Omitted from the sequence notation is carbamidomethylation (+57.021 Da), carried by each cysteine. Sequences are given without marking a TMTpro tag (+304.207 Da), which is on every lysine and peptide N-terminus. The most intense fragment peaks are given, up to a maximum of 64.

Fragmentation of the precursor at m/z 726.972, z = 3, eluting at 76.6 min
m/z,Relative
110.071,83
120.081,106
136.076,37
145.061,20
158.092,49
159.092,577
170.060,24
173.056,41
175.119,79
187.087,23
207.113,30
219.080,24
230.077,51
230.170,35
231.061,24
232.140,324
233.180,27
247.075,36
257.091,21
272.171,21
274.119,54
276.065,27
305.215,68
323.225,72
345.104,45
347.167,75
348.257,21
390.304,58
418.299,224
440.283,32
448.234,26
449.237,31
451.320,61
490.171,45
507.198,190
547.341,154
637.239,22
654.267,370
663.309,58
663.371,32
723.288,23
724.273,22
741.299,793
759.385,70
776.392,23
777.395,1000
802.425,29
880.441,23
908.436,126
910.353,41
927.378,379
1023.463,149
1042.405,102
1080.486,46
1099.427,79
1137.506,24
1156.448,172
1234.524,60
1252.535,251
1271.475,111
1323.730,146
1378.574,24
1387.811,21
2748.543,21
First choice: IEDDMDGGDWSFCDGR
ID confidence: 99%
Modified residues: only the fixed ones; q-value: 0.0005; Protein match: Integrin subunit alpha 6 (Itga6, A0ABK0LL92); Protein's organism: Rattus norvegicus; Neutral mass: 2177.894 Da; Order not shown by the fragments: none
Interpreted peaks:
- 120.081: imm. F
- 145.061: internal DG-CO
- 158.092: y1-NH3+
- 159.092: imm. W
- 173.056: internal DG
- 175.119: y1+
- 219.080: internal DM-CO
- 230.077: internal DGG
- 231.061: internal DD
- 232.140: y2+
- 247.075: internal DM
- 274.119: internal WS
- 276.065: internal CD
- 305.215: tag ion
- 345.104: internal DGGD
- 347.167: y3+
- 390.304: a1+
- 418.299: b1+
- 490.171: y4-NH3+
- 507.198: y4+
- 547.341: b2+
- 637.239: y5-NH3+
- 654.267: y5+
- 723.288: y6-H2O+
- 724.273: y6-NH3+
- 741.299: y6+
- 759.385: b4-H2O+
- 777.395: b4+
- 880.441: a5+
- 908.436: b5+
- 910.353: y7-NH3+
- 927.378: y7+
- 1023.463: b6+
- 1042.405: y8+
- 1080.486: b7+
- 1099.427: y9+
- 1137.506: b8+
- 1156.448: y10+
- 1234.524: b9-H2O+
- 1252.535: b9+
- 1271.475: y11+

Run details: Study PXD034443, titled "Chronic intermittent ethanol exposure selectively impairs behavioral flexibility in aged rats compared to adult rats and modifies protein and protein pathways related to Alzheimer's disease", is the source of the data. Sample from Rattus norvegicus. Proteolytic enzyme: trypsin. These spectra were measured on Q Exactive HF.